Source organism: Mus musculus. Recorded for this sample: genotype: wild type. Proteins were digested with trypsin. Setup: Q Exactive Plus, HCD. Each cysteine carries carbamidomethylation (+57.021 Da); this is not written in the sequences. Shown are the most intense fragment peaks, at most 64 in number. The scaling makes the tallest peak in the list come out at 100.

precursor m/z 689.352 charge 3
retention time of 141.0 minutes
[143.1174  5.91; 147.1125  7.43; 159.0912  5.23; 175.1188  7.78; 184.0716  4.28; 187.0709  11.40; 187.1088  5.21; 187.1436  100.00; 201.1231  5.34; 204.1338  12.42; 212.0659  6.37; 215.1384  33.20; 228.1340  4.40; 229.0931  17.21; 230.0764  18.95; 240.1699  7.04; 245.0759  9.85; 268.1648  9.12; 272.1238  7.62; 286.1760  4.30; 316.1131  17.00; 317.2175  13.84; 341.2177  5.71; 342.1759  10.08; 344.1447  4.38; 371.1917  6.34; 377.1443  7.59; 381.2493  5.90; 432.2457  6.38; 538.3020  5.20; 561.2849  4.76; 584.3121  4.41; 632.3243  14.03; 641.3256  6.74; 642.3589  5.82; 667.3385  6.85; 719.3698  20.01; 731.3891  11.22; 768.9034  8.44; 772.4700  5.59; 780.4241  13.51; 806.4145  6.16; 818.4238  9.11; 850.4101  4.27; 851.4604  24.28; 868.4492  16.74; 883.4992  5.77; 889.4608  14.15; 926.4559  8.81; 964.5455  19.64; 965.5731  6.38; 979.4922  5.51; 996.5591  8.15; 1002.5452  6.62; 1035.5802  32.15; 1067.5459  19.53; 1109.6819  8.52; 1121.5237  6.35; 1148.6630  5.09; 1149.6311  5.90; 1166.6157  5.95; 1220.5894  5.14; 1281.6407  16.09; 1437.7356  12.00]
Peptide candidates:
  TLADEVGVDVAQHVAEDLGK | very strong
PTMs: none | Formula: C88H144N24O33 | Monoisotopic mass: 2065.0328 Da | Matched intensity: 55% | Bonds covered: 15 of 19 | Protein: Trifunctional enzyme subunit alpha, mitochondrial (Hadha, Q8BMS1) | Location: 586-605 | Precursor neutral mass: 2065.034 Da
Assigned peaks:
y1: 147.1125
y2: 204.1338
y3: 317.2175
y4: 432.2457
y5: 561.2849
y6: 632.3243
y7: 731.3891
y8: 868.4492
y10: 1067.5459
y11: 1166.6157
y12: 1281.6407
y12^2: 641.3256
y14: 1437.7356
y14^2: 719.3698
y15^2: 768.9034
y18^2: 926.4559
b2: 215.1384
b3: 286.1760
y2-NH3: 187.1088
b3-H2O: 268.1648
a2: 187.1436
internal AD: 187.0709
internal DE: 245.0759
internal GVD: 272.1238
internal ADE: 316.1131
internal DEV: 344.1447
internal VGVD: 371.1917